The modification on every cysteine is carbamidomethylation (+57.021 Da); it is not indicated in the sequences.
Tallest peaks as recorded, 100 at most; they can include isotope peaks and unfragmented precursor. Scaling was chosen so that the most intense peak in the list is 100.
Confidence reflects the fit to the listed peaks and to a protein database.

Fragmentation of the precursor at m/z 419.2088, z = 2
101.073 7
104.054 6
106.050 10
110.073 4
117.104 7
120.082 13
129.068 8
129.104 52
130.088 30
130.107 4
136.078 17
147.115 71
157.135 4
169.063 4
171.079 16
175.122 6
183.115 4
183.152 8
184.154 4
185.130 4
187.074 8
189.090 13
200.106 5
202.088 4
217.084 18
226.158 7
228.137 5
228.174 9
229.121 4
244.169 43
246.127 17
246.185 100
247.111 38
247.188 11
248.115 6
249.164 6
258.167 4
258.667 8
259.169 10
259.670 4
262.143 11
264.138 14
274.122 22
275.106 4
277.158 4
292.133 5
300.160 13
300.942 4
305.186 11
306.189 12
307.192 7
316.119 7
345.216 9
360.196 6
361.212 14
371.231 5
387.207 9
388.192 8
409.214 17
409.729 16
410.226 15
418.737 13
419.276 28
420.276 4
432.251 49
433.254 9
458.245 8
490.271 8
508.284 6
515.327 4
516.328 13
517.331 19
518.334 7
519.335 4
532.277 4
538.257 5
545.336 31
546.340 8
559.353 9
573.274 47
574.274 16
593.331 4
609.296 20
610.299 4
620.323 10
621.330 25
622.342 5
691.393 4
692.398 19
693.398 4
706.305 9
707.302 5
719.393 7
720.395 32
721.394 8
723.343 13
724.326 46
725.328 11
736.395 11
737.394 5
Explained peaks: 147.115 is y1, 262.143 is y2, 409.214 is y3, 538.257 is y4, 609.296 is y5, 724.326 is y6, 229.121 is b2, 300.160 is b3, 129.104 is y1-H2O, 130.088 is y1-NH3, 120.082 is immonium F, 130.107 is y1-H2O 13C, 610.299 is y5 13C, 725.328 is y6 13C
Top candidate: IN[Deamidated]AEFDK
How sure: 99%
Mods: deamidation on N2; Molecular formula: C37H56N8O14; Calculated monoisotopic mass: 836.3916 Da; Precursor mass error: +13.7 ppm; Bonds covered: 6 of 6; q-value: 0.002; Organism: Carnobacterium divergens; Neutral mass: 836.403 Da

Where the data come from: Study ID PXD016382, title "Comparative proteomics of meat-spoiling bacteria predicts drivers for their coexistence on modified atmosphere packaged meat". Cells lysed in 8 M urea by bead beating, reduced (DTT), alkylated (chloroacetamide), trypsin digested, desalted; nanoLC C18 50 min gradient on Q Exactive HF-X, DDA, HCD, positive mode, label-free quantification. Sample conditions: material: bacterial cells; medium: meat simulation medium; time: exponential growth phase. The digestion used trypsin. Spectra were acquired by HCD fragmentation; the instrument was Q Exactive HF-X.